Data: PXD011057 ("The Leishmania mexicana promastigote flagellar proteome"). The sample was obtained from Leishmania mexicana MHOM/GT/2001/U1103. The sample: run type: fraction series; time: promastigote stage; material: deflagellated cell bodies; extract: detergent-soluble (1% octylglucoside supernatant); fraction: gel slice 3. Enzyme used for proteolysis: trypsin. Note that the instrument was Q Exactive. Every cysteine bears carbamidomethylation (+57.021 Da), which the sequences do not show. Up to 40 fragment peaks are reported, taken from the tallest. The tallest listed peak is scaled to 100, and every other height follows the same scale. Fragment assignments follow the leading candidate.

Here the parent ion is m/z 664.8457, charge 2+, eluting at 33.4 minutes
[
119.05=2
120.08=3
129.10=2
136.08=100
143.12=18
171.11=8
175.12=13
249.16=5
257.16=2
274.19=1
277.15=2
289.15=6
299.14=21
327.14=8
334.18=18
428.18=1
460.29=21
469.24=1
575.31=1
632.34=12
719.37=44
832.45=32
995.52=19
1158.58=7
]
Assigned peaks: 175.12 is y1, 274.19 is y2, 460.29 is y4, 575.31 is y5, 632.34 is y6, 719.37 is y7, 832.45 is y8, 995.52 is y9, 1158.58 is y10, 171.11 is b2, 334.18 is b3, 257.16 is y2-NH3, 143.12 is a2, 249.16 is internal IY-CO, 277.15 is internal IY, 299.14 is internal YY-CO, 327.14 is internal YY, 136.08 is imm. Y
Proposed sequence: GIYYLSGDSVVR (firm)
PTMs: none; Chemical formula: C60H93N15O19; Calculated mass: 1327.6772 Da; Error: -0.3 ppm; Explained intensity: 96%; Cleavages seen: 9 of 11; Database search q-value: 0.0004; Protein's organism: Leishmania mexicana; Neutral mass: 1327.677 Da; Residues the ladder does not order: G1-I2, S9-V10